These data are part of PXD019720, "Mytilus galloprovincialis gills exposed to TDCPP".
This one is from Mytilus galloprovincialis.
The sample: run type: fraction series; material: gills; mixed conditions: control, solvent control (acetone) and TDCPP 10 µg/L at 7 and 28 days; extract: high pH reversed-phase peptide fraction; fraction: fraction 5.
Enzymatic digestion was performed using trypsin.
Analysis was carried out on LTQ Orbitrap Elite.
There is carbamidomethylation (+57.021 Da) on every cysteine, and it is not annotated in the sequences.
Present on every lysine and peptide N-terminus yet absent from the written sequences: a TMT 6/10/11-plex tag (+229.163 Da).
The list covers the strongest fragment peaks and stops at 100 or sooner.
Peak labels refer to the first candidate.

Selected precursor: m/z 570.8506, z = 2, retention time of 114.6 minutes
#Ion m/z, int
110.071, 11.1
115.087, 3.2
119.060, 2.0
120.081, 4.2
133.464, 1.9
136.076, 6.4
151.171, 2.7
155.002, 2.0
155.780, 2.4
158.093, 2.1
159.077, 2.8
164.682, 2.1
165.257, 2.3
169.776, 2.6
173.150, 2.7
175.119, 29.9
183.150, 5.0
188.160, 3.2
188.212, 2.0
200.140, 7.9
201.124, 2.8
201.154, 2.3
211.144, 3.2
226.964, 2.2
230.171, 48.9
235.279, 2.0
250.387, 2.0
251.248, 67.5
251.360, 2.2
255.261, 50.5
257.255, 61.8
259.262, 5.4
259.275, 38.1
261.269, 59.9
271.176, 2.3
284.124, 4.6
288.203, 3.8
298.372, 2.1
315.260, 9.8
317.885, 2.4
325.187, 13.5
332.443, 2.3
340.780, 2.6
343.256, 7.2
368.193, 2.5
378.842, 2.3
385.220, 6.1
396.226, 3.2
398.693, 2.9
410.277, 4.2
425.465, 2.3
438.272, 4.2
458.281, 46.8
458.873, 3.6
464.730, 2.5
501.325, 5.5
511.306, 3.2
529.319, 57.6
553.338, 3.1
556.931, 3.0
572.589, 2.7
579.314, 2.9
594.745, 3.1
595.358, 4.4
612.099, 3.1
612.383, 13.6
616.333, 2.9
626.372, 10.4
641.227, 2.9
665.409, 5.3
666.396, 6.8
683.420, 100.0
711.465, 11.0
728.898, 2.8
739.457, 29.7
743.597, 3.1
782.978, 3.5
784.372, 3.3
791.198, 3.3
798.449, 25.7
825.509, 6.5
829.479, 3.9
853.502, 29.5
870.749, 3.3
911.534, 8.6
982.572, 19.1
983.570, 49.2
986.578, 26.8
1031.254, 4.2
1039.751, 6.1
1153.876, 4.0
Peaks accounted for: y1 (175.119), y2 (288.203), y5 (612.383), y6 (683.420), y7 (798.449), b1 (343.256), b2 (458.281), b3 (529.319), b4 (626.372), b5 (739.457), b6 (853.502), y1-NH3 (158.093), y2-NH3 (271.176), y3-NH3 (385.220), y5-NH3 (595.358), y6-NH3 (666.396), b3-H2O (511.306), a1 (315.260), a3 (501.325), a5 (711.465), a6 (825.509), int DAP (284.124), int PLN (325.187), int APLN (396.226), int PLNI (438.272), tag ion (230.171)
First choice: IDAPLNIR
Certainty: confident
Chemical formula: C48[13C]4H90N13[15N]O14
Theoretical neutral mass: 1139.6865 Da
Precursor mass error: +0.1 ppm
Matched intensity: 46%
Bonds covered: 7 of 7
Precursor neutral mass: 1139.687 Da
Order taken from the database: none